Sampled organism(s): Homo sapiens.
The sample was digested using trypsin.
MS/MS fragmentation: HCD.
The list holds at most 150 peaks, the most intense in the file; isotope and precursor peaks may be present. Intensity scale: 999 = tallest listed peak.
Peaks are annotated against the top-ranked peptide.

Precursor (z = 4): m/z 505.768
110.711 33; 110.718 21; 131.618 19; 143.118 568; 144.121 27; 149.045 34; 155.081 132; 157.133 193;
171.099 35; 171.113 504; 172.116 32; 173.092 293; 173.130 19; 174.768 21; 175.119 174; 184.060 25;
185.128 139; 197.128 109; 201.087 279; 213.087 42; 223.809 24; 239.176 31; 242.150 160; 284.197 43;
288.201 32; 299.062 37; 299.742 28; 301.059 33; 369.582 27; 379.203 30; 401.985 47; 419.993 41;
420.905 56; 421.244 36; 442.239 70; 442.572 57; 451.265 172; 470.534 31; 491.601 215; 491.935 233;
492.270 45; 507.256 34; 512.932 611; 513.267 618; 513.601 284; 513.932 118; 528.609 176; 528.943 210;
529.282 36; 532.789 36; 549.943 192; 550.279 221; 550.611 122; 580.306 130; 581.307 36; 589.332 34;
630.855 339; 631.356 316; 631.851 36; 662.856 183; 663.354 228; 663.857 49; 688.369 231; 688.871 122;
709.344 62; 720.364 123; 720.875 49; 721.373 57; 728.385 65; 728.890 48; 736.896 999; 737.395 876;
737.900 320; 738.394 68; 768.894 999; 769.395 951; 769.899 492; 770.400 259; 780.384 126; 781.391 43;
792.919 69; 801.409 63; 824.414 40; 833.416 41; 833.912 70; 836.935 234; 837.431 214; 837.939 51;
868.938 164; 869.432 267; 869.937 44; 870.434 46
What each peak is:
* 175.12 = y1 +R
* 288.20 = y2 +L
* 451.27 = y3 +Y
* 580.31 = y4 +E
* 709.34 = y5 +E
* 780.38 = y6 +A
* 532.79 = y8^2 +RK
* 589.33 = y9^2 +L
* 662.86 = y10^2 +M[Oxidation]
* 442.24 = y10^3
* 720.36 = y11^2 +D
* 768.89 = y12^2 +P
* 512.93 = y12^3
* 833.42 = y13^2 +E
* 868.94 = y14^2 +A
* 171.11 = b2 +LG
* 284.20 = b3 +L
* 720.88 = b13^2
* 630.86 = y10-CH4SO^2
* 688.37 = y11-CH4SO^2
* 736.90 = y12-CH4SO^2
* 824.41 = y13-H2O^2
* 836.94 = y14-CH4SO^2
* 143.12 = a2
* 157.13 = LA-CO internal
* 173.09 = AE-CO internal
* 185.13 = LA internal
* 201.09 = AE internal
* 213.09 = PD internal
* 242.15 = GLA internal
* 144.12 = a2 isotope
* 172.12 = b2 isotope
* 442.57 = y10^3 isotope
* 513.27 = y12^3 isotope
* 513.60 = y12^3 2nd isotope
* 513.93 = y12^3 3rd isotope
* 581.31 = y4 isotope
* 631.36 = y10-CH4SO^2 isotope
* 663.35 = y10^2 isotope
* 663.86 = y10^2 2nd isotope
* 688.87 = y11-CH4SO^2 isotope
* 721.37 = b13^2 isotope
* 737.40 = y12-CH4SO^2 isotope
* 737.90 = y12-CH4SO^2 2nd isotope
* 769.40 = y12^2 isotope
* 769.90 = y12^2 2nd isotope
* 770.40 = y12^2 3rd isotope
* 781.39 = y6 isotope
* 833.91 = y13^2 isotope
* 837.43 = y14-CH4SO^2 isotope
* 837.94 = y14-CH4SO^2 2nd isotope
* 869.43 = y14^2 isotope
* 869.94 = y14^2 2nd isotope
* 870.43 = y14^2 3rd isotope
Best hit: LGLAEPDM[Oxidation]LRKAEEYLR, confident, 99%
Calculated monoisotopic mass: 2019.0459 Da; Matched intensity: 82%; Cleavages seen: 14 of 16; Species: Homo sapiens; Observed mass: 2019.043 Da; Order not shown by the fragments: L1-G2, R10-K11